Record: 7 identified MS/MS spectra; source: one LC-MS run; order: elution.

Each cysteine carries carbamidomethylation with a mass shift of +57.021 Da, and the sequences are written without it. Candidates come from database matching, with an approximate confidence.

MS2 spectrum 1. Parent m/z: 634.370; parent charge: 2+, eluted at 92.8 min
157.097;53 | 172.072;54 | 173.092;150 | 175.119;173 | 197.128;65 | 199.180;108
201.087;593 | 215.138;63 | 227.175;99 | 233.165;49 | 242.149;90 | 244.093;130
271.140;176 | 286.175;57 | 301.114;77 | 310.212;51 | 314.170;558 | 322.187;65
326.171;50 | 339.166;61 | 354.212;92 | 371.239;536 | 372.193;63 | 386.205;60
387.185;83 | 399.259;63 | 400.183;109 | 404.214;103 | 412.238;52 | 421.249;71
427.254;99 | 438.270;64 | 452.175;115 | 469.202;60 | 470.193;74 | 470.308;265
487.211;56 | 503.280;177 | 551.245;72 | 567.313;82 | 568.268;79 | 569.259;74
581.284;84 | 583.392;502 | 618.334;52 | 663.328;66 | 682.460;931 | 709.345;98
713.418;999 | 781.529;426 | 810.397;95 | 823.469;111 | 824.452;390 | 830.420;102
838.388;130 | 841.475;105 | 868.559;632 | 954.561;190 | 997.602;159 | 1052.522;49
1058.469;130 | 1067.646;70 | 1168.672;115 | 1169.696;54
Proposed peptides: {"VGNESVVLVPVR": "very high, 99%"}
Mods: none
Chemical formula: C56H98N16O17
Cleavages seen: 10 of 11
Organism: Aquifex aeolicus
Ion assignments:
157.097;53 (b(2)) | 172.072;54 (int. GN) | 173.092;150 (none) | 175.119;173 (y(1)) | 197.128;65 (int. VP) | 199.180;108 (none)
201.087;593 (none) | 215.138;63 (none) | 227.175;99 (none) | 233.165;49 (none) | 242.149;90 (none) | 244.093;130 (int. NE)
271.140;176 (b(3)) | 286.175;57 (int. SVV) | 301.114;77 (int. GNE) | 310.212;51 (int. LVP) | 314.170;558 (none) | 322.187;65 (none)
326.171;50 (none) | 339.166;61 (none) | 354.212;92 (y(3)-NH3) | 371.239;536 (y(3)) | 372.193;63 (none) | 386.205;60 (none)
387.185;83 (none) | 399.259;63 (int. SVVL) | 400.183;109 (b(4)) | 404.214;103 (none) | 412.238;52 (none) | 421.249;71 (none)
427.254;99 (none) | 438.270;64 (none) | 452.175;115 (none) | 469.202;60 (b(5)-H2O) | 470.193;74 (none) | 470.308;265 (y(4))
487.211;56 (b(5)) | 503.280;177 (none) | 551.245;72 (none) | 567.313;82 (none) | 568.268;79 (b(6)-H2O) | 569.259;74 (b(6)-NH3)
581.284;84 (none) | 583.392;502 (y(5)) | 618.334;52 (none) | 663.328;66 (none) | 682.460;931 (y(6)) | 709.345;98 (none)
713.418;999 (none) | 781.529;426 (y(7)) | 810.397;95 (none) | 823.469;111 (none) | 824.452;390 (none) | 830.420;102 (none)
838.388;130 (none) | 841.475;105 (none) | 868.559;632 (y(8)) | 954.561;190 (none) | 997.602;159 (y(9)) | 1052.522;49 (none)
1058.469;130 (none) | 1067.646;70 (none) | 1168.672;115 (y(11)) | 1169.696;54 (none)

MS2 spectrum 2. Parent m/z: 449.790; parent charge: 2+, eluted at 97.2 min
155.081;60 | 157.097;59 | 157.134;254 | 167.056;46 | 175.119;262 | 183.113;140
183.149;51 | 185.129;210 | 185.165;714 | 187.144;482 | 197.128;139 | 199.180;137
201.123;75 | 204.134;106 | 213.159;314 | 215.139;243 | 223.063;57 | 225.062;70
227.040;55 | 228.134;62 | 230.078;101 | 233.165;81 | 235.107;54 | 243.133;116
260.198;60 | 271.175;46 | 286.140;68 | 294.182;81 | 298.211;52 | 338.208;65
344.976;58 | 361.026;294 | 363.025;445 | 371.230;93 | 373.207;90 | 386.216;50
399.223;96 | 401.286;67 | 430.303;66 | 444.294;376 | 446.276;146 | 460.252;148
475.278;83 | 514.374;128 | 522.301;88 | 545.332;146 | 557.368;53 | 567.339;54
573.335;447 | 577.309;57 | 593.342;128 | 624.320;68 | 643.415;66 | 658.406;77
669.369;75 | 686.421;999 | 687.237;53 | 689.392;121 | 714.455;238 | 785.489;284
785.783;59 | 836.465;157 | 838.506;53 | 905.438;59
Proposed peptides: {"LAAEILLR": "very high, 99%"}
Mods: none
Chemical formula: C41H75N11O11
Cleavages seen: 6 of 7
Organism: Aquifex aeolicus
Ion assignments:
155.081;60 (none) | 157.097;59 (none) | 157.134;254 (a(2)) | 167.056;46 (none) | 175.119;262 (y(1)) | 183.113;140 (none)
183.149;51 (none) | 185.129;210 (b(2)) | 185.165;714 (none) | 187.144;482 (none) | 197.128;139 (none) | 199.180;137 (none)
201.123;75 (none) | 204.134;106 (none) | 213.159;314 (none) | 215.139;243 (none) | 223.063;57 (none) | 225.062;70 (none)
227.040;55 (none) | 228.134;62 (none) | 230.078;101 (none) | 233.165;81 (none) | 235.107;54 (none) | 243.133;116 (none)
260.198;60 (none) | 271.175;46 (y(2)-NH3) | 286.140;68 (none) | 294.182;81 (none) | 298.211;52 (none) | 338.208;65 (none)
344.976;58 (none) | 361.026;294 (none) | 363.025;445 (none) | 371.230;93 (none) | 373.207;90 (none) | 386.216;50 (none)
399.223;96 (none) | 401.286;67 (y(3)) | 430.303;66 (none) | 444.294;376 (none) | 446.276;146 (none) | 460.252;148 (none)
475.278;83 (none) | 514.374;128 (y(4)) | 522.301;88 (none) | 545.332;146 (none) | 557.368;53 (none) | 567.339;54 (none)
573.335;447 (none) | 577.309;57 (none) | 593.342;128 (none) | 624.320;68 (none) | 643.415;66 (y(5)) | 658.406;77 (none)
669.369;75 (none) | 686.421;999 (none) | 687.237;53 (none) | 689.392;121 (none) | 714.455;238 (y(6)) | 785.489;284 (y(7))
785.783;59 (none) | 836.465;157 (none) | 838.506;53 (none) | 905.438;59 (none)

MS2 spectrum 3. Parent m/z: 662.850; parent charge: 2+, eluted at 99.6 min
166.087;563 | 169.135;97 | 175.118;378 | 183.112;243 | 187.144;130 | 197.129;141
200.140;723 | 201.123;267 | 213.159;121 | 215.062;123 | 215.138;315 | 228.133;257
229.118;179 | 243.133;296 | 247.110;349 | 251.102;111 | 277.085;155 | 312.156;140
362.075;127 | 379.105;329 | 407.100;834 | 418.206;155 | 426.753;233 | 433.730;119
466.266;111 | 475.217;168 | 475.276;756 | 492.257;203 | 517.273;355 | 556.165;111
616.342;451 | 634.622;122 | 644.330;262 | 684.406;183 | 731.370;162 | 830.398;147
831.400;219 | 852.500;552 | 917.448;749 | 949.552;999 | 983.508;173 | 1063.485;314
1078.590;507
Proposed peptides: {"VM(ox)EPPAGELLPR": "high, 90%"}
Mods: oxidation on M2
Chemical formula: C58H97N15O18S
Cleavages seen: 5 of 11
Organism: Aquifex aeolicus
Ion assignments:
166.087;563 (none) | 169.135;97 (none) | 175.118;378 (y(1)) | 183.112;243 (b(2)-CH4SO) | 187.144;130 (none) | 197.129;141 (none)
200.140;723 (none) | 201.123;267 (none) | 213.159;121 (none) | 215.062;123 (none) | 215.138;315 (none) | 228.133;257 (none)
229.118;179 (none) | 243.133;296 (none) | 247.110;349 (b(2)) | 251.102;111 (none) | 277.085;155 (none) | 312.156;140 (b(3)-CH4SO)
362.075;127 (none) | 379.105;329 (none) | 407.100;834 (none) | 418.206;155 (none) | 426.753;233 (y(8)++) | 433.730;119 (none)
466.266;111 (y(9)-H2O++) | 475.217;168 (none) | 475.276;756 (y(9)++) | 492.257;203 (none) | 517.273;355 (none) | 556.165;111 (none)
616.342;451 (none) | 634.622;122 (none) | 644.330;262 (none) | 684.406;183 (y(6)) | 731.370;162 (none) | 830.398;147 (none)
831.400;219 (none) | 852.500;552 (y(8)) | 917.448;749 (none) | 949.552;999 (y(9)) | 983.508;173 (none) | 1063.485;314 (none)
1078.590;507 (y(10))

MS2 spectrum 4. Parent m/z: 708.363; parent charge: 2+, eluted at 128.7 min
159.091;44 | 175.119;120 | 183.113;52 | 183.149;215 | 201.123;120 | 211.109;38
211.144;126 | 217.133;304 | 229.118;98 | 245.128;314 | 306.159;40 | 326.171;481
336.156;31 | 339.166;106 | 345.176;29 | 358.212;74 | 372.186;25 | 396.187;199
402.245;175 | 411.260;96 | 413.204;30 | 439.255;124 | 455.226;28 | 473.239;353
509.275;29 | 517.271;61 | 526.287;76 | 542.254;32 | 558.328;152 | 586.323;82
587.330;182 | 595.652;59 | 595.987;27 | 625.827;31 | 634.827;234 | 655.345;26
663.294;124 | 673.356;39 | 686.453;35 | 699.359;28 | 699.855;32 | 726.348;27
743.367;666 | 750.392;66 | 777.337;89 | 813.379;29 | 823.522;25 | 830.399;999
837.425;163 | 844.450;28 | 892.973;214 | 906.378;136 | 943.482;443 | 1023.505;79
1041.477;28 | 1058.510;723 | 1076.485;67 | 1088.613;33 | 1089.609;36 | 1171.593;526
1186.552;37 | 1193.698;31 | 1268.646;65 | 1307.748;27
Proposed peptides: {"FPLDISPEDLNR": "very high, 99%"}
Mods: none
Chemical formula: C63H98N16O21
Cleavages seen: 9 of 11
Organism: Aquifex aeolicus
Ion assignments:
159.091;44 (none) | 175.119;120 (y(1)) | 183.113;52 (int. IS-H2O) | 183.149;215 (int. PL-CO) | 201.123;120 (int. IS) | 211.109;38 (none)
211.144;126 (int. PL) | 217.133;304 (a(2)) | 229.118;98 (int. LD) | 245.128;314 (b(2)) | 306.159;40 (none) | 326.171;481 (int. PLD)
336.156;31 (none) | 339.166;106 (none) | 345.176;29 (none) | 358.212;74 (b(3)) | 372.186;25 (y(6)++) | 396.187;199 (none)
402.245;175 (y(3)) | 411.260;96 (none) | 413.204;30 (int. DISP) | 439.255;124 (int. PLDI) | 455.226;28 (b(4)-H2O) | 473.239;353 (b(4))
509.275;29 (none) | 517.271;61 (y(4)) | 526.287;76 (int. PLDIS) | 542.254;32 (none) | 558.328;152 (a(5)) | 586.323;82 (b(5))
587.330;182 (none) | 595.652;59 (none) | 595.987;27 (none) | 625.827;31 (y(11)-H2O++) | 634.827;234 (y(11)++) | 655.345;26 (b(6)-H2O)
663.294;124 (none) | 673.356;39 (b(6)) | 686.453;35 (none) | 699.359;28 (prec-H2O++) | 699.855;32 (prec-NH3++) | 726.348;27 (y(6)-NH3)
743.367;666 (y(6)) | 750.392;66 (none) | 777.337;89 (none) | 813.379;29 (y(7)-NH3) | 823.522;25 (none) | 830.399;999 (y(7))
837.425;163 (none) | 844.450;28 (none) | 892.973;214 (none) | 906.378;136 (none) | 943.482;443 (y(8)) | 1023.505;79 (none)
1041.477;28 (y(9)-NH3) | 1058.510;723 (y(9)) | 1076.485;67 (none) | 1088.613;33 (none) | 1089.609;36 (none) | 1171.593;526 (y(10))
1186.552;37 (none) | 1193.698;31 (none) | 1268.646;65 (y(11)) | 1307.748;27 (none)

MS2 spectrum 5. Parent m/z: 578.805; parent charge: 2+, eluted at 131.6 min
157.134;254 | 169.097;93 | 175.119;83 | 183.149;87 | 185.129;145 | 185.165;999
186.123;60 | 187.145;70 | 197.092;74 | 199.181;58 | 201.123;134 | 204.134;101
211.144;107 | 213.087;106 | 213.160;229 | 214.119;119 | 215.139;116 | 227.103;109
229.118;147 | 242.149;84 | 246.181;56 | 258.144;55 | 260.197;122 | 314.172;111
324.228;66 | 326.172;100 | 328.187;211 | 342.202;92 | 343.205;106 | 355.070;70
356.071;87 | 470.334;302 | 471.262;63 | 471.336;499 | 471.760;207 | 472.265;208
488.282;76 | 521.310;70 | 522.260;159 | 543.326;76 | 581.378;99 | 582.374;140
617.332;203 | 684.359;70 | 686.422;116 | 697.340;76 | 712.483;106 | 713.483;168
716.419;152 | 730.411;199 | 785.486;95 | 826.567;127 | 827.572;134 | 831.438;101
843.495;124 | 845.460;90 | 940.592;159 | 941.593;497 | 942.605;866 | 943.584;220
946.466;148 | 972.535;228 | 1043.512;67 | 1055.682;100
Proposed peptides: {"LPDFYFGIGK": "high, 90%"}
Mods: none
Chemical formula: C58H81N11O14
Cleavages seen: 6 of 9
Organism: Aquifex aeolicus
Ion assignments:
157.134;254 (none) | 169.097;93 (none) | 175.119;83 (none) | 183.149;87 (a(2)) | 185.129;145 (none) | 185.165;999 (none)
186.123;60 (y(2)-H2O) | 187.145;70 (none) | 197.092;74 (none) | 199.181;58 (none) | 201.123;134 (none) | 204.134;101 (y(2))
211.144;107 (b(2)) | 213.087;106 (none) | 213.160;229 (none) | 214.119;119 (none) | 215.139;116 (none) | 227.103;109 (none)
229.118;147 (none) | 242.149;84 (none) | 246.181;56 (none) | 258.144;55 (none) | 260.197;122 (none) | 314.172;111 (none)
324.228;66 (none) | 326.172;100 (b(3)) | 328.187;211 (none) | 342.202;92 (none) | 343.205;106 (none) | 355.070;70 (none)
356.071;87 (none) | 470.334;302 (none) | 471.262;63 (none) | 471.336;499 (none) | 471.760;207 (none) | 472.265;208 (none)
488.282;76 (none) | 521.310;70 (y(5)) | 522.260;159 (y(9)++) | 543.326;76 (none) | 581.378;99 (none) | 582.374;140 (none)
617.332;203 (none) | 684.359;70 (y(6)) | 686.422;116 (none) | 697.340;76 (none) | 712.483;106 (none) | 713.483;168 (none)
716.419;152 (none) | 730.411;199 (none) | 785.486;95 (none) | 826.567;127 (none) | 827.572;134 (none) | 831.438;101 (y(7))
843.495;124 (none) | 845.460;90 (none) | 940.592;159 (none) | 941.593;497 (none) | 942.605;866 (none) | 943.584;220 (none)
946.466;148 (y(8)) | 972.535;228 (none) | 1043.512;67 (y(9)) | 1055.682;100 (none)

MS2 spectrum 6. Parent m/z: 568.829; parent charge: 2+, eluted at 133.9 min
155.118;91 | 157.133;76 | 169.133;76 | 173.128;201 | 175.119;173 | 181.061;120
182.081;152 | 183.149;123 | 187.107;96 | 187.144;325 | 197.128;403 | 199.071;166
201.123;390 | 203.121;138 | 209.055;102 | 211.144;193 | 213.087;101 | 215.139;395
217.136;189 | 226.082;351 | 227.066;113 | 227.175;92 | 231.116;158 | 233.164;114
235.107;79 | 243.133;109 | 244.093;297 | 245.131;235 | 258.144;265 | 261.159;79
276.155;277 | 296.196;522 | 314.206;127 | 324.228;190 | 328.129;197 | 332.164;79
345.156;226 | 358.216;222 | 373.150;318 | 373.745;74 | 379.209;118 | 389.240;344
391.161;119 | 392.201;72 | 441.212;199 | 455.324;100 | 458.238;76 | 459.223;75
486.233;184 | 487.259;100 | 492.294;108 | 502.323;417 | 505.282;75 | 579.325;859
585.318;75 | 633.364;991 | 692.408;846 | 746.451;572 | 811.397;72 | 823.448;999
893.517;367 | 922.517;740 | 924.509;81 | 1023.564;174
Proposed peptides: {"LTVMISIFGR": "very high, 99%"}
Mods: none
Chemical formula: C52H89N13O13S
Cleavages seen: 8 of 9
Organism: Aquifex aeolicus
Ion assignments:
155.118;91 (none) | 157.133;76 (none) | 169.133;76 (none) | 173.128;201 (none) | 175.119;173 (y(1)) | 181.061;120 (none)
182.081;152 (none) | 183.149;123 (none) | 187.107;96 (none) | 187.144;325 (a(2)) | 197.128;403 (b(2)-H2O) | 199.071;166 (none)
201.123;390 (none) | 203.121;138 (none) | 209.055;102 (none) | 211.144;193 (none) | 213.087;101 (none) | 215.139;395 (b(2))
217.136;189 (none) | 226.082;351 (none) | 227.066;113 (none) | 227.175;92 (none) | 231.116;158 (none) | 233.164;114 (none)
235.107;79 (none) | 243.133;109 (none) | 244.093;297 (none) | 245.131;235 (none) | 258.144;265 (none) | 261.159;79 (none)
276.155;277 (none) | 296.196;522 (b(3)-H2O) | 314.206;127 (b(3)) | 324.228;190 (none) | 328.129;197 (none) | 332.164;79 (int. TVM)
345.156;226 (none) | 358.216;222 (none) | 373.150;318 (none) | 373.745;74 (none) | 379.209;118 (y(3)) | 389.240;344 (none)
391.161;119 (none) | 392.201;72 (none) | 441.212;199 (none) | 455.324;100 (none) | 458.238;76 (none) | 459.223;75 (none)
486.233;184 (none) | 487.259;100 (none) | 492.294;108 (y(4)) | 502.323;417 (none) | 505.282;75 (none) | 579.325;859 (y(5))
585.318;75 (none) | 633.364;991 (none) | 692.408;846 (y(6)) | 746.451;572 (none) | 811.397;72 (none) | 823.448;999 (y(7))
893.517;367 (none) | 922.517;740 (y(8)) | 924.509;81 (none) | 1023.564;174 (y(9))
Probable co-eluting peptide: ENFLMLLEK [z=2] - 244.09 -> b(2) | 276.16 -> y(2) | 389.24 -> y(3) | 391.16 -> b(3) | 502.32 -> y(4) | 633.36 -> y(5) | 746.45 -> y(6) | 893.52 -> y(7)

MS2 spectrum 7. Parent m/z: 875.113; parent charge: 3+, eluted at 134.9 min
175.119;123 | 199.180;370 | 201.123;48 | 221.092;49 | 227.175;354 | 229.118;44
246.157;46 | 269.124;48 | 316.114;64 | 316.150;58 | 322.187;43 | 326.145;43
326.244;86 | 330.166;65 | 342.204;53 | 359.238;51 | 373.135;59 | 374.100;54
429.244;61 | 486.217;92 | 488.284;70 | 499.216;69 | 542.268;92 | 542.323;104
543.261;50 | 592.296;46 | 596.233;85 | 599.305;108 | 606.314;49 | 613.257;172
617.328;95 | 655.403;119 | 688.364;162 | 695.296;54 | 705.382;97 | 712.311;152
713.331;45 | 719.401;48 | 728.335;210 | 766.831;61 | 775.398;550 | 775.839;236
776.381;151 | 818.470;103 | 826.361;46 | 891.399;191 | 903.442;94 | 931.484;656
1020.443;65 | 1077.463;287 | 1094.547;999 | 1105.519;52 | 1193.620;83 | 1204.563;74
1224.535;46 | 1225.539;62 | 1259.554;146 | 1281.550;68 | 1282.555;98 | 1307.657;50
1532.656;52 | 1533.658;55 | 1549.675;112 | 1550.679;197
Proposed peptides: {"LIVTDIYPASENNVYGVSAEELAR": "very high, 99%"}
Mods: none
Chemical formula: C116H183N29O40
Cleavages seen: 16 of 23
Organism: Aquifex aeolicus
Ion assignments:
175.119;123 (y(1)) | 199.180;370 (a(2)) | 201.123;48 (int. VT) | 221.092;49 (int. YG) | 227.175;354 (b(2)) | 229.118;44 (int. DI)
246.157;46 (y(2)) | 269.124;48 (none) | 316.114;64 (none) | 316.150;58 (int. VTD) | 322.187;43 (none) | 326.145;43 (none)
326.244;86 (b(3)) | 330.166;65 (int. TDI) | 342.204;53 (none) | 359.238;51 (y(3)) | 373.135;59 (none) | 374.100;54 (none)
429.244;61 (none) | 486.217;92 (none) | 488.284;70 (y(4)) | 499.216;69 (int. PASEN) | 542.268;92 (none) | 542.323;104 (b(5))
543.261;50 (none) | 592.296;46 (none) | 596.233;85 (none) | 599.305;108 (none) | 606.314;49 (none) | 613.257;172 (int. PASENN)
617.328;95 (y(5)) | 655.403;119 (b(6)) | 688.364;162 (y(6)) | 695.296;54 (none) | 705.382;97 (none) | 712.311;152 (none)
713.331;45 (none) | 719.401;48 (none) | 728.335;210 (none) | 766.831;61 (none) | 775.398;550 (y(7)) | 775.839;236 (none)
776.381;151 (none) | 818.470;103 (b(7)) | 826.361;46 (none) | 891.399;191 (none) | 903.442;94 (y(17)++) | 931.484;656 (y(9))
1020.443;65 (none) | 1077.463;287 (none) | 1094.547;999 (y(10)) | 1105.519;52 (none) | 1193.620;83 (y(11)) | 1204.563;74 (none)
1224.535;46 (none) | 1225.539;62 (none) | 1259.554;146 (none) | 1281.550;68 (none) | 1282.555;98 (none) | 1307.657;50 (y(12))
1532.656;52 (none) | 1533.658;55 (none) | 1549.675;112 (none) | 1550.679;197 (none)
Probable co-eluting peptide: LIDEAGIVCTPGNGFGEYGEGYFR [z=3] - 322.19 -> y(2) | 342.20 -> b(3) | 599.31 -> b(6) | 728.34 -> y(6) | 891.40 -> y(7) | 1020.44 -> y(8) | 1077.46 -> y(9) | 1224.54 -> y(10) | 1281.55 -> y(11) | 1549.68 -> y(14)

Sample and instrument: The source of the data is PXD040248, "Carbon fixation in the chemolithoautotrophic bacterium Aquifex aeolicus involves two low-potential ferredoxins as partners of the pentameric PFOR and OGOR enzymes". Material from Aquifex aeolicus was analysed. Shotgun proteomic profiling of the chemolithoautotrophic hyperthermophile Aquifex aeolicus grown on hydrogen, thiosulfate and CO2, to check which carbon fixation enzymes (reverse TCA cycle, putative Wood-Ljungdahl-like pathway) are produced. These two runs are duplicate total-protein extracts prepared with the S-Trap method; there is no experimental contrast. Experimental condition: strain: VF5; material: cells; medium: SME mineral medium with thiosulfate under H2/CO2; time: late exponential phase; extract: total protein extract (5% SDS), S-Trap digestion. Digestion of the proteins employed trypsin. Acquired on Q Exactive with HCD.